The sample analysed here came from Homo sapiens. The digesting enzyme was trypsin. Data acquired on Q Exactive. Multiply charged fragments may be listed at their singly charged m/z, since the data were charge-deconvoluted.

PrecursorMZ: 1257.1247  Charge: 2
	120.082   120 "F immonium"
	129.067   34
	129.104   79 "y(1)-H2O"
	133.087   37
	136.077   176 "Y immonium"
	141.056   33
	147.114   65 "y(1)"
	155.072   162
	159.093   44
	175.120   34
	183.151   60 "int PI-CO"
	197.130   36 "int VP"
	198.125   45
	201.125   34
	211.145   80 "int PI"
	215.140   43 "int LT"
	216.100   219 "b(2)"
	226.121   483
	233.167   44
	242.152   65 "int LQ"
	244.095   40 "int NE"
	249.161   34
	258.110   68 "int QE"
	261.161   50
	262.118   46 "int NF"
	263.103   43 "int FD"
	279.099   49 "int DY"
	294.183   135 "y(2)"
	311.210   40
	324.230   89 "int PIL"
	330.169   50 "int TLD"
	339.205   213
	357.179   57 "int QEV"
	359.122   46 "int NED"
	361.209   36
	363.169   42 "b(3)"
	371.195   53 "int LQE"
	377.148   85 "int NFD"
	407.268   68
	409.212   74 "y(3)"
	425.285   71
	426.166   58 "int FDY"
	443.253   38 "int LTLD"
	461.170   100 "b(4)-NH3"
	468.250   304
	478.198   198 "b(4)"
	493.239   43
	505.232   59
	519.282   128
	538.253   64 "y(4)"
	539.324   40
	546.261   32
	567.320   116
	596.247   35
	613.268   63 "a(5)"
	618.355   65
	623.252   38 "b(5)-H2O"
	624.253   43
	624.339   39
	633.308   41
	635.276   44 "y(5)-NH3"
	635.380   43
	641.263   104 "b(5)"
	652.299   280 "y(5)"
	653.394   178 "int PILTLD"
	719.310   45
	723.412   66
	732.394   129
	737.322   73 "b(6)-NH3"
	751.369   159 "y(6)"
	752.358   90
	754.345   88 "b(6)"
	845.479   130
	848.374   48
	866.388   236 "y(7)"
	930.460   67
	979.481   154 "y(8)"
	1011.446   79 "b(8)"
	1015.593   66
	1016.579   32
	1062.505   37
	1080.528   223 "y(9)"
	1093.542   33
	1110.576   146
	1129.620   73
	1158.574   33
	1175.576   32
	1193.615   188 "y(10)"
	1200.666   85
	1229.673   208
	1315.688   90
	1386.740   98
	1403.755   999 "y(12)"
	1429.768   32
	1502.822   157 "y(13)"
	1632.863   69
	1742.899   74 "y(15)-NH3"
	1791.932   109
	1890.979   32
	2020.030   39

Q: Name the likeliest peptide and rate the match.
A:
- TNFDYLQEVPILTLDVNEDFK - firm

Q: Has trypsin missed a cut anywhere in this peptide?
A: No, none.